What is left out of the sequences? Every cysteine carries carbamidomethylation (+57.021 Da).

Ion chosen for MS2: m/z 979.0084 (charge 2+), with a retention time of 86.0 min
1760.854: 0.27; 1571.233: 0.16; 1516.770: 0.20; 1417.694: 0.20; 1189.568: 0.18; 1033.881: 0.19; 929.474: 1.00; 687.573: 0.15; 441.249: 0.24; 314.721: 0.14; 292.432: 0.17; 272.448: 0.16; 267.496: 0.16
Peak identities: 1189.568 -> y10 | 1417.694 -> y12 | 1516.770 -> y13 | 1760.854 -> y15 | 929.474 -> y16++ | 441.249 -> b4
Possible sequences:
1) VPPFVDLNVNSNEGK(lac)QK - 35%
Measured neutral mass: 1956.002 Da

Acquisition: The sample under study is from Homo sapiens. Experimental condition: strain: HepG2; material: cells; health: hepatoblastoma; genotype: SIRT1 knockout; extract: lysine lactylation peptide enrichment (pan anti-Kla). The proteins were cleaved with trypsin. Instrument: Q Exactive HF, HCD.